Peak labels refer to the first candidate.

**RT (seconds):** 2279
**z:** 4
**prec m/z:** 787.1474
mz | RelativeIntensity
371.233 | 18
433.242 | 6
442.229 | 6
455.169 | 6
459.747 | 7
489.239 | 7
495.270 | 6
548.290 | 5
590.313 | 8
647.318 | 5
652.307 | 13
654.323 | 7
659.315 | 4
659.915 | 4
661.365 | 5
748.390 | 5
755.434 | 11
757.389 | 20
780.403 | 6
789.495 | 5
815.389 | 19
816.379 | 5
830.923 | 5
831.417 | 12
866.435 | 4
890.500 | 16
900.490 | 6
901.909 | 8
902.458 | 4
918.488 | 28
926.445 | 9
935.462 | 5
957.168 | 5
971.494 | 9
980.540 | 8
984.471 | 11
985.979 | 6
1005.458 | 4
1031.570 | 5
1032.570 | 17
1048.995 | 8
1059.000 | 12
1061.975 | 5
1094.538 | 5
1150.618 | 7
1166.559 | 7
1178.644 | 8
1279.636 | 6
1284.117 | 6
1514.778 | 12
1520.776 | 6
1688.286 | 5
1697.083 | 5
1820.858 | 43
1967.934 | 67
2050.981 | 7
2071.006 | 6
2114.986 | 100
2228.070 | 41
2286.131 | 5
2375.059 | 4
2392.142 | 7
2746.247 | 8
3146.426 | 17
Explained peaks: y4 (489.239), y5 +Y (652.307), y9 (1166.559), y10 +I (1279.636), y12++ +PH (757.389), y13++ +F (830.923), y14 +C(cam) (1820.858), y15 +F (1967.934), y15++ (984.471), y16 +F (2114.986), y17 +I (2228.070), b3 +LKE (371.233), b7 (755.434), b8 +Y (918.488), b8++ (459.747), b9 +I (1031.570), b10 +F (1178.644), y12-H2O++ (748.390), y14-H2O++ (901.909), y16-H2O++ (1048.995), b8-H2O (900.490), a8 (890.500), internal FPHI (495.270)
Sequence: LKEPISSYIFFC(cam)FPHIHTIYYGEQR
Estimated probability: 99%
Not ruled out: none in contention
Mods: carbamidomethylation on C12
Calculated monoisotopic mass: 3144.5531 Da
Error: +2.3 ppm
Cleavages seen: 12 of 24
Taxon: Homo sapiens
Precursor neutral mass: 3144.560 Da
Order not shown by the fragments: L1-E3, P4-S7, P14-H15, H17-Y20, G22-R25

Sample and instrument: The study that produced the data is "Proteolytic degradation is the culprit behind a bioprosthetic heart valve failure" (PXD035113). Species: Homo sapiens. Digestion of the proteins employed trypsin. Measurements were performed with maXis as the instrument.